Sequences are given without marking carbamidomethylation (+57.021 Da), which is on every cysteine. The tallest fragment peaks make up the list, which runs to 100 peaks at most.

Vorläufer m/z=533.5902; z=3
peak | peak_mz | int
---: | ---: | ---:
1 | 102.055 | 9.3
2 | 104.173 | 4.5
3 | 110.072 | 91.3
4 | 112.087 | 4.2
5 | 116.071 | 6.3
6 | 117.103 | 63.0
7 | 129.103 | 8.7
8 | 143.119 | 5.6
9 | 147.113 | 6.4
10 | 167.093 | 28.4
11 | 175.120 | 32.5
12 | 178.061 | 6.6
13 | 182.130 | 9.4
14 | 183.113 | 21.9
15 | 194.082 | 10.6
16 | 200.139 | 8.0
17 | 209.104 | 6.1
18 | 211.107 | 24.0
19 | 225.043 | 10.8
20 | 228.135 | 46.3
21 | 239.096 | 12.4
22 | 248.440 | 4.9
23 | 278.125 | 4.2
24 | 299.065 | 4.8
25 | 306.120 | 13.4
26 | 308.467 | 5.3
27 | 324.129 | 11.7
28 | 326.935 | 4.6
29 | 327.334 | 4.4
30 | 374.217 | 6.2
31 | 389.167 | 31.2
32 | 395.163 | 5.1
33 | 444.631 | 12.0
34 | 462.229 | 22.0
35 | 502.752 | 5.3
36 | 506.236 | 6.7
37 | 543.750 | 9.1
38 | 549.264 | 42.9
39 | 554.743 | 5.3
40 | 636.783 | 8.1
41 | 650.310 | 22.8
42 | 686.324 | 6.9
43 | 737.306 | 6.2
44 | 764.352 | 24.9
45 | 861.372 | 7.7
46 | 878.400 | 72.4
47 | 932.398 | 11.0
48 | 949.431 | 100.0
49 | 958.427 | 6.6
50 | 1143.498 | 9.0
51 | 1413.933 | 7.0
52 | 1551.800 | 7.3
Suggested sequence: VQVEGHANNTSGTER, 0.99
Modifications: none | Elemental formula: C63H103N23O26 | Calculated mass: 1597.7445 Da | Mass error: +2.7 ppm | Intensity explained: 64% | Bond coverage: 10 of 14 | Protein: OmpA-like domain-containing protein (HMPREF9195_00885, A0AA87NSX2) | Order taken from the database: V1-Q2, H6-A7, G12-E14
Fragment matches:
immonium E: 102.055
immonium H: 110.072
immonium R-NH3: 112.087
y1: 175.120
a2: 200.139
HA internal: 209.104
b2-NH3: 211.107
b2: 228.135
EGH-H2O internal: 306.120
EGH internal: 324.129
y4: 462.229
y10++: 543.750
y5: 549.264
y12++: 636.783
y6: 650.310
y13++: 686.324
y7: 764.352
y8-NH3: 861.372
y8: 878.400
y9-NH3: 932.398
b9: 949.431
y11: 1143.498

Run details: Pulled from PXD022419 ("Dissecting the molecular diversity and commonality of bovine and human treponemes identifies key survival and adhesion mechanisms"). Conditions of this sample: material: cell pellet. The protein sample was treated with trypsin for digestion. These spectra were measured on Q Exactive.